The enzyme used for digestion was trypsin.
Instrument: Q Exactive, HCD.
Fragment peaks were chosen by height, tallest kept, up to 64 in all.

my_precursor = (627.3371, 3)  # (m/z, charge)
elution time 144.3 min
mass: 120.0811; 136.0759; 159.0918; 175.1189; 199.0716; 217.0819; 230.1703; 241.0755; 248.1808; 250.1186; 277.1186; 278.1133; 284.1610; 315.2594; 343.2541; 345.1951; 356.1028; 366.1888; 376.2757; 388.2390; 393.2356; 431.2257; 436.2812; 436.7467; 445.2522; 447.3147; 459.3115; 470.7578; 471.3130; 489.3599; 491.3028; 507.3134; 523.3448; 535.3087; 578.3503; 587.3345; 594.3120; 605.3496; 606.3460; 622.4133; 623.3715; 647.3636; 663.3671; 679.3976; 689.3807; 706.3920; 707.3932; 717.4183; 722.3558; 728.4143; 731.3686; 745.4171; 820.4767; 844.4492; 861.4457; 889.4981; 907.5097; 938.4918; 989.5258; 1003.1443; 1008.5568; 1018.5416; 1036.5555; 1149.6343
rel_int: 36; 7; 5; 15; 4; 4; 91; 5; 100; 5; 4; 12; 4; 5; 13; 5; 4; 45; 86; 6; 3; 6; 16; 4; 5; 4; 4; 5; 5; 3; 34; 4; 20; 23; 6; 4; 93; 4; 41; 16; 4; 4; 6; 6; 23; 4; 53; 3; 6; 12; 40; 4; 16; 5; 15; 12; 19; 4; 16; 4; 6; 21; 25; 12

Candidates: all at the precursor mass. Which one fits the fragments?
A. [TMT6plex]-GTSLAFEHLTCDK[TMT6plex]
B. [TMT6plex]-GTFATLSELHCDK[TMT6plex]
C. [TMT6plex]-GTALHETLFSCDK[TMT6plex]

The answer is B.

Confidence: near certain
Ions assigned: imm F (120.0811), internal-SE-H2O (199.0716), internal-SE (217.0819), tag ion (230.1703), internal-HC (241.0755), internal-HCD (356.1028), y4^2 (366.1888), y1 (376.2757), b2 (388.2390), y2 (491.3028), a3 (507.3134), b3 (535.3087), a4 (578.3503), y3 (594.3120), b4 (606.3460), a5 (679.3976), b5-H2O (689.3807), b5 (707.3932), y4 (731.3686), b6 (820.4767), y5 (844.4492), b7-H2O (889.4981), b7 (907.5097), a8 (1008.5568), b8-H2O (1018.5416), b8 (1036.5555), b9 (1149.6343)